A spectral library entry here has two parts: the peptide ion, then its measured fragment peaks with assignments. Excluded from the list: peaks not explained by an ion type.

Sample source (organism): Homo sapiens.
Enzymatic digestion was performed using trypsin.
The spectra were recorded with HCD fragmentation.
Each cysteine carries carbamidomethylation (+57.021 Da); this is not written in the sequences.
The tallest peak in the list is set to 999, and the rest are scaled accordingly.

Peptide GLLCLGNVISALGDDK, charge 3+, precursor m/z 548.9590
-----
1. 129.102   111 <y1-H2O>
2. 130.086   45 <y1-NH3>
3. 131.081   28 <int(SA-CO)>
4. 143.118   196 <a2>
5. 147.112   89 <y1>
6. 159.075   22 <int(SA)>
7. 171.113   97 <b2>
8. 172.071   27 <int(GN)>
9. 173.128   38 <int(IS-CO)>
10. 183.113   23 <int(IS-H2O)>
11. 201.123   38 <int(IS)>
12. 242.149   36 <int(ALG)>
13. 246.126   56 <int(LC-CO)>
14. 262.139   328 <y2>
15. 274.121   60 <int(LC)>
16. 284.196   42 <b3>
17. 285.155   24 <int(LGN)>
18. 331.142   25 <int(CLG)>
19. 377.165   33 <y3>
20. 384.223   34 <int(LGNV)>
21. 434.189   404 <y4>
22. 444.224   34 <b4>
23. 547.271   366 <y5>
24. 614.334   32 <b6>
25. 618.308   176 <y6>
26. 705.339   999 <y7>
27. 711.346   104 <b7-NH3>
28. 728.374   47 <b7>
29. 809.427   41 <b8-H2O>
30. 810.418   158 <b8-NH3>
31. 818.426   225 <y8>
32. 827.442   176 <b8>
-----
Assignment confidence: 99%